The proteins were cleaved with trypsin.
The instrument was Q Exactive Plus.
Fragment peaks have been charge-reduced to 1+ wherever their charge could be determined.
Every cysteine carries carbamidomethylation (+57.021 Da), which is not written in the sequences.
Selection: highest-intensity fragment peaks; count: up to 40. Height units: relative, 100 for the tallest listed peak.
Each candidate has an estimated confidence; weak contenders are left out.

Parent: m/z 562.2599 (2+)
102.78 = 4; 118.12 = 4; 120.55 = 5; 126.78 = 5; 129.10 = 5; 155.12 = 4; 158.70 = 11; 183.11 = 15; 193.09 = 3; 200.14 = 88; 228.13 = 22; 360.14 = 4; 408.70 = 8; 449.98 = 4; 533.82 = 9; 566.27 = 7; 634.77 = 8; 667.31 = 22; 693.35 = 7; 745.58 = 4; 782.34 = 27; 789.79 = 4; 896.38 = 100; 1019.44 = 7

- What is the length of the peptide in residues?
  9 amino acid residues.

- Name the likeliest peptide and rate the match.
  #1 NLNDTNYNR: 0.99

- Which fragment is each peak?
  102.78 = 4 unassigned; 118.12 = 4 unassigned; 120.55 = 5 unassigned; 126.78 = 5 unassigned; 129.10 = 5 unassigned; 155.12 = 4 unassigned; 158.70 = 11 unassigned; 183.11 = 15 unassigned; 193.09 = 3 unassigned; 200.14 = 88 a2; 228.13 = 22 b2; 360.14 = 4 unassigned; 408.70 = 8 unassigned; 449.98 = 4 unassigned; 533.82 = 9 unassigned; 566.27 = 7 y4; 634.77 = 8 unassigned; 667.31 = 22 y5; 693.35 = 7 unassigned; 745.58 = 4 unassigned; 782.34 = 27 y6; 789.79 = 4 unassigned; 896.38 = 100 y7; 1019.44 = 7 unassigned

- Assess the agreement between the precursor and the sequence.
  Since the calculated m/z is 562.2600, the error works out to -0.1 ppm.

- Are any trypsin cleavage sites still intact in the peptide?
  It has none.

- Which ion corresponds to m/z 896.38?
  m/z 896.38 is y7: the last 7 residues (NDTNYNR), charge 1+.

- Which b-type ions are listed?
  b2.